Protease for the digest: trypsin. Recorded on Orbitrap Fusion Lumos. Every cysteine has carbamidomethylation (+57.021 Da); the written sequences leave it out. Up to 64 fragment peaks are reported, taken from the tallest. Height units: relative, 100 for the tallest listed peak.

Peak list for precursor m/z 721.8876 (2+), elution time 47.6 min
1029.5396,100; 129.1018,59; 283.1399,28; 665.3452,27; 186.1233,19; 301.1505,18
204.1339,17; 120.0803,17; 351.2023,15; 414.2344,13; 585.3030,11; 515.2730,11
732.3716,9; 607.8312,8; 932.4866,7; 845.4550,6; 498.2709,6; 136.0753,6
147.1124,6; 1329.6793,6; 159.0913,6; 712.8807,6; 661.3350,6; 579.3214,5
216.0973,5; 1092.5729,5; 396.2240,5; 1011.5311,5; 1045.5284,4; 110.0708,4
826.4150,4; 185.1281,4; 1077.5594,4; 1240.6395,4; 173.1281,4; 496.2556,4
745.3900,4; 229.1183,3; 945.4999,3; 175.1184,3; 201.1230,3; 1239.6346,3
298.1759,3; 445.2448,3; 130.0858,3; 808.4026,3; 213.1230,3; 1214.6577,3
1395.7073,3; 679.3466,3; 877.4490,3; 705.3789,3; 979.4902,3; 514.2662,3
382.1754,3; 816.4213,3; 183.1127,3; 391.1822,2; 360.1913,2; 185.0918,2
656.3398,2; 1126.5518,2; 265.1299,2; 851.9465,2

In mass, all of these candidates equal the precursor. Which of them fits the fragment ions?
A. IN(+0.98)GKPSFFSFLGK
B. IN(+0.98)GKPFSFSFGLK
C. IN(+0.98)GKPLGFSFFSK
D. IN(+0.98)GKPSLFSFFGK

D: IN(+0.98)GKPSLFSFFGK. Per candidate, the matched b and y ions number 17 for A, 14 for B, 11 for C and 20 for D.

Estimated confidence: 99%
Fragment matches: [(120.0803, "immonium F"), (129.1018, "y1-18"), (130.0858, "y1-17"), (147.1124, "y1"), (185.0918, "internal PS"), (186.1233, "y2-18"), (201.1230, "a2"), (204.1339, "y2"), (229.1183, "b2"), (298.1759, "internal PSL"), (301.1505, "internal N(+0.98)GK"), (351.2023, "y3"), (382.1754, "internal FSF"), (396.2240, "b4-18"), (414.2344, "b4"), (445.2448, "internal PSLF"), (498.2709, "y4"), (515.2730, "y9(2+)"), (579.3214, "y10(2+)"), (585.3030, "y5"), (607.8312, "y11(2+)"), (656.3398, "y12-18(2+)"), (665.3452, "y12(2+)"), (679.3466, "internal PSLFSF"), (712.8807, "precursor-18(2+)"), (732.3716, "y6"), (845.4550, "y7"), (932.4866, "y8"), (945.4999, "b9"), (1011.5311, "y9-18"), (1029.5396, "y9"), (1092.5729, "b10"), (1214.6577, "y11"), (1239.6346, "b11"), (1240.6395, "b11+i"), (1329.6793, "y12")]